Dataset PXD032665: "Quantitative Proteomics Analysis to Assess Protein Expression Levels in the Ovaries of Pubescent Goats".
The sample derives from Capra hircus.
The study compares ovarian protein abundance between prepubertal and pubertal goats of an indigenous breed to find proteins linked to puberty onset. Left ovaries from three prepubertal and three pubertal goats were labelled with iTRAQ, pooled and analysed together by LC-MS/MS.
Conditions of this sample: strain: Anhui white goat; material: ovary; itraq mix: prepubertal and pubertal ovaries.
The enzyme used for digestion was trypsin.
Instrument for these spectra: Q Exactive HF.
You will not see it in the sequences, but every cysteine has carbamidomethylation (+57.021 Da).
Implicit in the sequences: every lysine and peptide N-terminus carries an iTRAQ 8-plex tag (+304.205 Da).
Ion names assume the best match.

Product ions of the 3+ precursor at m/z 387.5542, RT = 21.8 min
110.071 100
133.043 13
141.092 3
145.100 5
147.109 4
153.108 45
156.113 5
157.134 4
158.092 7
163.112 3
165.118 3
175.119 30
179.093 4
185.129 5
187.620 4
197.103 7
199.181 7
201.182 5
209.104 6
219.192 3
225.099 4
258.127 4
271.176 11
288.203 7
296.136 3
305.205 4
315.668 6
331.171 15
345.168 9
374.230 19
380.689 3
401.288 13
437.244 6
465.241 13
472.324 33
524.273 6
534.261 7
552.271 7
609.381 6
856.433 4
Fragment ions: 110.071: imm. H | 133.043: imm. C(cam) | 157.134: internal AL-CO | 158.092: y1-NH3 | 175.119: y1 | 185.129: internal AL | 197.103: internal SH-CO | 209.104: internal HA | 225.099: internal SH | 271.176: y2-NH3 | 288.203: y2 | 296.136: internal SHA | 345.168: b3²⁺ | 380.689: b4²⁺ | 401.288: y3 | 437.244: a1 | 465.241: b1 | 472.324: y4 | 524.273: a2 | 534.261: b2-H2O | 552.271: b2 | 609.381: y5
Peptide call: CSHALIR 99%
Mods: only the fixed ones
Molecular formula: C42[13C]7H85N16[15N]O13S
Precursor error: -2.7 ppm
Bonds covered: 6 of 6
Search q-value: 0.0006
Precursor neutral mass: 1159.641 Da
Residues the ladder does not order: none